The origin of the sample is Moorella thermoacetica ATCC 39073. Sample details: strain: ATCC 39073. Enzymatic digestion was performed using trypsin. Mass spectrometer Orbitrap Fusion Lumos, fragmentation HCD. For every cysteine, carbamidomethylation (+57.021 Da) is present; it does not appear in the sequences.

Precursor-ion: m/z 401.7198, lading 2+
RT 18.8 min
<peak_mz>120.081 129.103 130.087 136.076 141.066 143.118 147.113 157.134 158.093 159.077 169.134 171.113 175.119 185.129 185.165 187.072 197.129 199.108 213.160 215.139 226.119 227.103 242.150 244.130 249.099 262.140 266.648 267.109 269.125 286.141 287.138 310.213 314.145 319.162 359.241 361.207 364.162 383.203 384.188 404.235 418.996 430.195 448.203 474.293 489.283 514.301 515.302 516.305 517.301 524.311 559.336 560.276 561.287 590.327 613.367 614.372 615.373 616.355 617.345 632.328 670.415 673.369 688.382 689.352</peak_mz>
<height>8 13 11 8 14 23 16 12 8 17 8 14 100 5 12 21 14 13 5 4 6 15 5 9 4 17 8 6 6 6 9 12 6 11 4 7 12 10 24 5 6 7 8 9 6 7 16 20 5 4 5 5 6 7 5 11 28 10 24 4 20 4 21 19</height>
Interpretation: LGALQ(deam)GDK
ID confidence: 99%
Elemental formula: C34H59N9O13 | Calculated monoisotopic mass: 801.4232 Da | Mass error: +2.3 ppm | Share of listed intensity explained: 21% | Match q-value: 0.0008 | Protein: Corrinoid/iron-sulfur protein small subunit (acsD, Q07341) | Position in protein: 236-243 | Measured neutral mass: 801.425 Da | Residues the ladder does not order: none
Explained peaks: y1 (147.113); y2 (262.140); y3 (319.162); y4 (448.203); y5 (561.287); y6 (632.328); y7 (689.352); b2 (171.113); b3 (242.150); y1-H2O (129.103); y1-NH3 (130.087); y2-H2O (244.130); y4-H2O (430.195); a2 (143.118)